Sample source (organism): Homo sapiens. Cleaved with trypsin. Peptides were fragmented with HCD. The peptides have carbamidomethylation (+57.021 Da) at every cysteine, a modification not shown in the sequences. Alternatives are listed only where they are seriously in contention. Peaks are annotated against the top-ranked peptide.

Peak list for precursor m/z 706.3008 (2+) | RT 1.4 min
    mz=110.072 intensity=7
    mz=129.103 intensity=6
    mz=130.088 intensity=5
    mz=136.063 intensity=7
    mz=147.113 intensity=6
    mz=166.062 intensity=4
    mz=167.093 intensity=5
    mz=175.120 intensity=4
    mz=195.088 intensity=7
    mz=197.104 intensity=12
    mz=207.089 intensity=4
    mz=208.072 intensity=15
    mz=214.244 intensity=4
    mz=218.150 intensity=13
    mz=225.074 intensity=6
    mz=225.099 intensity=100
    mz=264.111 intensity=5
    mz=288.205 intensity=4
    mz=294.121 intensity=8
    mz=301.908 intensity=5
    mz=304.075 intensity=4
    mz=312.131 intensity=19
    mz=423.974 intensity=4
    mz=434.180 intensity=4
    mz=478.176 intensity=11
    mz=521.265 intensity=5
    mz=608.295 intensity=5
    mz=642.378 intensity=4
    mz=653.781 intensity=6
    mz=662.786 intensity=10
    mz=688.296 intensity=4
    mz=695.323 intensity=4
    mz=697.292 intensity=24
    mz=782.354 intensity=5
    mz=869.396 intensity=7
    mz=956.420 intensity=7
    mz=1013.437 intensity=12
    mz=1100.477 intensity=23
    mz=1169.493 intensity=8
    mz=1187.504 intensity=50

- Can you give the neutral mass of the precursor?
  Take the m/z, subtract 1.00728, multiply what remains by 2, and you get 1410.587 Da.

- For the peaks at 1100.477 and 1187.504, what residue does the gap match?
  Gap 87.027: serine (S), residue mass 87.032.

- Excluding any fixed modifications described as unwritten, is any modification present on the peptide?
  No, none.

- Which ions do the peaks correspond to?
  y1+: 147.113
y2+: 218.150
y6+: 608.295
y7+: 695.323
y8+: 782.354
y10+: 956.420
y11+: 1013.437
y12+: 1100.477
y13+: 1187.504
y14++: 662.786
b2+: 225.099
b3+: 312.131
y1-H2O+: 129.103
y1-NH3+: 130.088
y13-H2O+: 1169.493
y14-H2O++: 653.781
b2-H2O+: 207.089
b3-H2O+: 294.121
a2+: 197.104
parent-H2O++: 697.292
imm H: 110.072

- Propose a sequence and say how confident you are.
    SHSSGSSSSSSSEAK [0.99]

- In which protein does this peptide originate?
  mRNA (2'-O-methyladenosine-N(6)-)-methyltransferase (PCIF1, Q9H4Z3), residues 673 to 687.